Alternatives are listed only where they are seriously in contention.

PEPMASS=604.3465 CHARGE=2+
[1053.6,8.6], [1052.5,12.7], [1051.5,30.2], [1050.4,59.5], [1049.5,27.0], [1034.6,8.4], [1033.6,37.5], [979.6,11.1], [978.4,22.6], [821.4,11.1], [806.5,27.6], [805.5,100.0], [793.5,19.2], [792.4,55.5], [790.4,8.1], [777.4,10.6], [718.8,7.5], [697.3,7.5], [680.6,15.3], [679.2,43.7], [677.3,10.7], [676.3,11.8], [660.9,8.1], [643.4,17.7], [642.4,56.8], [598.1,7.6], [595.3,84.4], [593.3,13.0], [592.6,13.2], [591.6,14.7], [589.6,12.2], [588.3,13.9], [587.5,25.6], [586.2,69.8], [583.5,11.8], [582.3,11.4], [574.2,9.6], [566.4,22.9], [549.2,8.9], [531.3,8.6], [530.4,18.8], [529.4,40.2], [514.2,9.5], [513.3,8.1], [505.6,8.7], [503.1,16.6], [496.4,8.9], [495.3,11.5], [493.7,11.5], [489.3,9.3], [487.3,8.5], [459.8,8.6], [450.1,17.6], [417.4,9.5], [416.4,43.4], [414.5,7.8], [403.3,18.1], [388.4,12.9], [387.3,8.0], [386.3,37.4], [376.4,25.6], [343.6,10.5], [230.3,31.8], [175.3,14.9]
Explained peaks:
- y1 +R, 175.3
- y3 +PM, 403.3
- y4 +Y, 566.4
- y5 +L, 679.2
- y6 +L, 792.4
- b1 +[+229.1629]-W, 416.4
- b2 +L, 529.4
- b3 +L, 642.4
- b4 +Y, 805.5
- b6 +PM, 1033.6
- a1, 388.4
- precursor-H2O 2+, 595.3
- b1 iso1, 417.4
- b2 iso1, 530.4
- b3 iso1, 643.4
- y6 iso1, 793.5
- b4 iso1, 806.5
- b6 iso1, 1034.6
Likeliest peptide: [+229.1629]-WLLYPMR
Confidence: 0.95
Competing matches: none in contention
Monoisotopic mass: 1206.6786 Da
Error: -0.1 ppm
Explained intensity: 47%
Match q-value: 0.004
Protein's organism: Mus musculus
Observed mass: 1206.678 Da
Order not shown by the fragments: P5-M6

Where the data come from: Source species: Mus musculus. Peptides were generated by digestion with trypsin. Spectra from Orbitrap Fusion, fragmentation method CID. Fragment masses are of low resolution, good to about 0.5 m/z.